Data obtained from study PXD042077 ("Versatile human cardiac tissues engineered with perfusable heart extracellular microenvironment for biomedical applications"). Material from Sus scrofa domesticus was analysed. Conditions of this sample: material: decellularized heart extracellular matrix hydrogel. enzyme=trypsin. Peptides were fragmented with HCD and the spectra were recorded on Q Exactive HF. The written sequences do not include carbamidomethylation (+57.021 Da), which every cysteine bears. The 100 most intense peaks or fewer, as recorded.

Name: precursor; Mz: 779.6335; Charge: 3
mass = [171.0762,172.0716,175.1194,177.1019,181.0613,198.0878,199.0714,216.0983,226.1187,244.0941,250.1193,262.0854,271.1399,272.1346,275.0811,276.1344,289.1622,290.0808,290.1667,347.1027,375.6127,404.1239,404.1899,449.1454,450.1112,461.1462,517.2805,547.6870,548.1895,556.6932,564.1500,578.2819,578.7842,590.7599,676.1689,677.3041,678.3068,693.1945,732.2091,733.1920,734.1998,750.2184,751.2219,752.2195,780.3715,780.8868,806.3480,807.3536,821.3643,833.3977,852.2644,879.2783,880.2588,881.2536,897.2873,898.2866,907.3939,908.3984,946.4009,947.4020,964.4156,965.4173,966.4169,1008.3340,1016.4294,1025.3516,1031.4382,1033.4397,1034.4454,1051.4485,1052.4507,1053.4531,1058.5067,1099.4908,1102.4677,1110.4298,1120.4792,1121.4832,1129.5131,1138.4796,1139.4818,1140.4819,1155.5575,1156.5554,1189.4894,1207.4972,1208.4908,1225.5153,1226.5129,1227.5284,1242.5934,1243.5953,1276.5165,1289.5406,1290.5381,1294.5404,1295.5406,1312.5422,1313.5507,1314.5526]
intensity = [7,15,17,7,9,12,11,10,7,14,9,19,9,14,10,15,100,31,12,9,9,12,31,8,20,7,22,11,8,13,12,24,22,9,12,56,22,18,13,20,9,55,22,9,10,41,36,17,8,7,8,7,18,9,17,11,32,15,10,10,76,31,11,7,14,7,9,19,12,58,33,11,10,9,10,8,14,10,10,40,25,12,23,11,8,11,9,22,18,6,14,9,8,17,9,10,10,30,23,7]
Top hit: CECNEGFQSSSSGTECLDNR
Confidence in the match: confident
Could also be: none close
Modifications: only the fixed ones
Theoretical neutral mass: 2335.8740 Da
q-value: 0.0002
Stretches of unproven order: C1-E2, C16-L17
Peak labels:
ion	m/z
y1	175.1194
int QS-H2O	198.0878
int QS	216.0983
int NE	244.0941
a2	262.0854
y2-NH3	272.1346
int CN	275.0811
int FQ	276.1344
y2	289.1622
b2	290.0808
y2 iso1	290.1667
int ECN	404.1239
y3	404.1899
b3	450.1112
int CNEG	461.1462
b4	564.1500
b5-NH3	676.1689
y5	677.3041
y5 iso1	678.3068
b5	693.1945
b6-H2O	732.2091
b6-NH3	733.1920
b6-NH3 iso1	734.1998
b6	750.2184
b6 iso1	751.2219
b6 iso2	752.2195
y6	806.3480
y6 iso1	807.3536
b7-H2O	879.2783
b7-NH3	880.2588
b7	897.2873
b7 iso1	898.2866
y7	907.3939
y7 iso1	908.3984
y8-H2O	946.4009
y8-H2O iso1	947.4020
y8	964.4156
y8 iso1	965.4173
y8 iso2	966.4169
b8	1025.3516
y9-H2O	1033.4397
y9-H2O iso1	1034.4454
y9	1051.4485
y9 iso1	1052.4507
y9 iso2	1053.4531
y10-H2O	1120.4792
y10-H2O iso1	1121.4832
y10	1138.4796
y10 iso1	1139.4818
y10 iso2	1140.4819
y11-H2O	1207.4972
y11-H2O iso1	1208.4908
y11	1225.5153
y11 iso1	1226.5129
y12-H2O	1294.5404
y12-H2O iso1	1295.5406
y12	1312.5422
y12 iso1	1313.5507
y12 iso2	1314.5526